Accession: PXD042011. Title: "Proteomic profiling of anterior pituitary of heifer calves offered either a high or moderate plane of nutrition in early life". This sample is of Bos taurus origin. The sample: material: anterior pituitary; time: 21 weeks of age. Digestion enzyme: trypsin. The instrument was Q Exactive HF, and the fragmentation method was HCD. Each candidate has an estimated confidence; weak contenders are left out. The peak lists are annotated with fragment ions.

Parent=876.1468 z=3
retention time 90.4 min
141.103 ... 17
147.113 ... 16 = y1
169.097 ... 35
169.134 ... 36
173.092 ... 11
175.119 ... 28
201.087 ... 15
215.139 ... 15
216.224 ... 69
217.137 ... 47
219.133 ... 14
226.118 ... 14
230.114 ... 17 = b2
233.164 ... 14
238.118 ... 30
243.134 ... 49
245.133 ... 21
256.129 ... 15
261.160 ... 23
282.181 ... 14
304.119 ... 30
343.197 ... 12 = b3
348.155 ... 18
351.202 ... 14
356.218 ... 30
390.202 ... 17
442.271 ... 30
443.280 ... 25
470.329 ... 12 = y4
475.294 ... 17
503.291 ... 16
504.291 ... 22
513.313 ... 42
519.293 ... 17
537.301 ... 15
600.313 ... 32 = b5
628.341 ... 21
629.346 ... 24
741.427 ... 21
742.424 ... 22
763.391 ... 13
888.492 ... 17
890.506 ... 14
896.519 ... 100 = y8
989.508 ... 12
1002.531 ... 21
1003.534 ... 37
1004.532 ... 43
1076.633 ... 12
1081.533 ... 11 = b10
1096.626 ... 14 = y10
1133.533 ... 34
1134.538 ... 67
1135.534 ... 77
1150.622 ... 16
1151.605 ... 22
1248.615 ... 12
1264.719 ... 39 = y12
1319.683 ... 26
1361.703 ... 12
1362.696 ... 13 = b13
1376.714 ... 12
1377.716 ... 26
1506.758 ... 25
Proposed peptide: TQLWAPEPGTPALPASLPSQNPILK
Confidence: fairly confident
Modifications: none; Molecular formula: C121H192N30O35; Protein match: Serrate RNA effector molecule homolog (SRRT, A4IFB1); Position in protein: 535-559; Taxon: Bos taurus; Observed mass: 2625.419 Da; Residues the ladder does not order: T1-Q2, W4-A5, P6-T10, P11-L13, P14-A15, S16-L17, P18-N21, P22-L24